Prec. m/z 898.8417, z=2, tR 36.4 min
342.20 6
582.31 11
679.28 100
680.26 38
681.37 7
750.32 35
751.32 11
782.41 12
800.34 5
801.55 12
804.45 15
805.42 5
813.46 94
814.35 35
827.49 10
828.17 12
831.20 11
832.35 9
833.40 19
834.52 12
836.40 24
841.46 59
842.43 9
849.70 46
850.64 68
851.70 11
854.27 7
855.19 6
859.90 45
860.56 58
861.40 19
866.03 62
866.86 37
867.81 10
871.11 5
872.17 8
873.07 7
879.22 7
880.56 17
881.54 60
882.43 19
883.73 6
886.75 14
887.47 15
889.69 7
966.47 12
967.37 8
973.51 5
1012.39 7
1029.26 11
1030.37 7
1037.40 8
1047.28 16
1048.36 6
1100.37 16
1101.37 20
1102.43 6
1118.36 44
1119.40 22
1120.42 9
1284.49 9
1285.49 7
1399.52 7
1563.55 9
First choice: GNPEDSC(cam)ASEAPGNS(ph)PK
Estimated confidence: 99%
Elemental formula: C67H106N21O33PS | Theoretical neutral mass: 1795.6720 Da | Precursor error: -1.8 ppm | Intensity explained: 43% | Bond coverage: 8 of 16 | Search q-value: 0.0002 | Organism: Mus musculus | Neutral mass: 1795.669 Da
Fragment ions: 679.28 (y6); 750.32 (y7 +A); 879.22 (y8 +E); 966.47 (y9 +S); 1037.40 (y10 +A); 1284.49 (y12 +SC(cam)); 1399.52 (y13 +D); 813.46 (y15++ +PE); 831.20 (b8); 1047.28 (b10 +SE); 1118.36 (b11 +A); 804.45 (y15-H2O++); 1029.26 (b10-H2O); 1100.37 (b11-H2O); 1101.37 (b11-NH3); 582.31 (y5 or b6-H2O); 849.70 (p-H3PO4++); 889.69 (p-H2O++); 680.26 (y6 13C); 751.32 (y7 13C); 967.37 (y9 13C); 1048.36 (b10 13C); 1102.43 (b11-NH3 13C); 1119.40 (b11 13C); 1285.49 (y12 13C)

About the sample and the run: Sample origin: Mus musculus. Sample details: material: hippocampus; time: 9 months of age; extract: TiO2-enriched phosphopeptides. Proteins were proteolysed with trypsin. Data were collected with CID fragmentation on LTQ Orbitrap Elite. Fragments were measured at unit resolution, so match them within 0.5 m/z.